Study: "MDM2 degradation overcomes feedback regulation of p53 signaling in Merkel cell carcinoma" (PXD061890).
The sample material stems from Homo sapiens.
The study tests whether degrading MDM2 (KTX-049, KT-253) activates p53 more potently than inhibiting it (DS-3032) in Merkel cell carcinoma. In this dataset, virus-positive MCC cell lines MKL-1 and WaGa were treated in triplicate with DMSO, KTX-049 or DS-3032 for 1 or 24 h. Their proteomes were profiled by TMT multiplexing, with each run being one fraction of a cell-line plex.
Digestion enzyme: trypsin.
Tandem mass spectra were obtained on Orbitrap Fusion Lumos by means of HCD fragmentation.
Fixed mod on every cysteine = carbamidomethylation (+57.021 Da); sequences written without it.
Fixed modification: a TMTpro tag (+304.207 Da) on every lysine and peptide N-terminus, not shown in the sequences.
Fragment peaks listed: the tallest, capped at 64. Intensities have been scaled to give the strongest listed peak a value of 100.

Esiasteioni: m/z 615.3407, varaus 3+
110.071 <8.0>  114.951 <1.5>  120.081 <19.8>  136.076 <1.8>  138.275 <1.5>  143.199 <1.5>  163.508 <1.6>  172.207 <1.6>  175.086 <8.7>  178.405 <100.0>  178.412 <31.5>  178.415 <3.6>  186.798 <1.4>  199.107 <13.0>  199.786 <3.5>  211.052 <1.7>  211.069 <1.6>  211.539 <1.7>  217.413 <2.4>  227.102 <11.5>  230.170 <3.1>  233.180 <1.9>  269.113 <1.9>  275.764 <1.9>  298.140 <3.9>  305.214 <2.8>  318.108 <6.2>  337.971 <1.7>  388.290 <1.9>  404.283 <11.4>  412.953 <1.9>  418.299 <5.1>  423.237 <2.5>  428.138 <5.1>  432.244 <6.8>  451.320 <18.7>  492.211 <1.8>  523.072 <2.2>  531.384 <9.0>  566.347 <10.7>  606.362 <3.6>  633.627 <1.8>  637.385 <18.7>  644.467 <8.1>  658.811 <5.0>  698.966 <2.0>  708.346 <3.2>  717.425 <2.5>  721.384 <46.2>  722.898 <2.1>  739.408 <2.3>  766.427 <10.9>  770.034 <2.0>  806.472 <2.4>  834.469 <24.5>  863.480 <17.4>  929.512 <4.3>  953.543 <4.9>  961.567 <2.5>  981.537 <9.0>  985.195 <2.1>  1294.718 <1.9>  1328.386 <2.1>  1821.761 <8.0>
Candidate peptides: {"VW(+15.99)DLFPEADK": "90%"}
Monoisotopic mass: 1843.0013 Da
Mass error: -0.6 ppm
Backbone bonds with an ion: 9 of 9
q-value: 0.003
Observed mass: 1843.000 Da
Stretches of unproven order: none
Assignments:
120.081: imm. F
298.140: PEA internal
305.214: intact tag
404.283: b1
423.237: y5-H2O 2+
432.244: y5 2+
451.320: y1
566.347: y2
606.362: b2
637.385: y3
721.384: b3
766.427: y4
806.472: a4
834.469: b4
863.480: y5
953.543: a5
981.537: b5